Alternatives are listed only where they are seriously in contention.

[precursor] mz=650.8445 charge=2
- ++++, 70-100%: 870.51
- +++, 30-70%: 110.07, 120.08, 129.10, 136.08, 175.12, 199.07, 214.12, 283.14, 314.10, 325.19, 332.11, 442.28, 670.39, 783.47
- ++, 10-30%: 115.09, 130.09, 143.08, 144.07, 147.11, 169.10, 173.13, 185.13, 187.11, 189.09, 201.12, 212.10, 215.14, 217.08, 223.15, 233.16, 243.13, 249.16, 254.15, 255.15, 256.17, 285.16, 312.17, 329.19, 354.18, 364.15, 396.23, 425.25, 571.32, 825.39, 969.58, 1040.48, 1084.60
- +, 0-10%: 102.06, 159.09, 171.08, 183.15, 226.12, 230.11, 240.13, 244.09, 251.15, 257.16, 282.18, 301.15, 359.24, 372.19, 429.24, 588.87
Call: DTDVSLVEIGPR (99%)
Modified residues: none | Molecular formula: C55H93N15O21 | Calculated monoisotopic mass: 1299.6670 Da | Precursor mass error: +5.7 ppm | Bonds covered: 9 of 11 | Protein's organism: Neurospora crassa
Matched peaks: 102.06 [imm. E], 169.10 [int(VS-18)], 173.13 [int(SL-28)], 175.12 [y1], 187.11 [int(VS)], 189.09 [a2], 199.07 [b2-18], 201.12 [int(SL)], 215.14 [int(EI-28)], 217.08 [b2], 243.13 [int(EI)], 255.15 [y2-17], 312.17 [y3-17], 314.10 [b3-18], 329.19 [y3], 332.11 [b3], 425.25 [y4-17], 429.24 [int(SLVE)], 442.28 [y4], 571.32 [y5], 670.39 [y6], 783.47 [y7], 870.51 [y8], 969.58 [y9], 1084.60 [y10]

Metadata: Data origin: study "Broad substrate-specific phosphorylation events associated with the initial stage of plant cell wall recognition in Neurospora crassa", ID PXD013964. Sample: Neurospora crassa. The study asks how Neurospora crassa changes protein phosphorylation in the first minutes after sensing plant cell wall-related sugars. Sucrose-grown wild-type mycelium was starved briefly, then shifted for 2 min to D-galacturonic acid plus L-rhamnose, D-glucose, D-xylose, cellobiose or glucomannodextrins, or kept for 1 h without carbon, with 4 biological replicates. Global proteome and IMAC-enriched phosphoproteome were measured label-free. Sample details: strain: FGSC 2489; genotype: wild type; medium: Vogel's salts, pre-grown on 2% sucrose; treatment: D-galacturonic acid + L-rhamnose; dose: 1 mM each; time: 2 minute. The proteins were cleaved with trypsin. The instrument in this experiment was Q Exactive.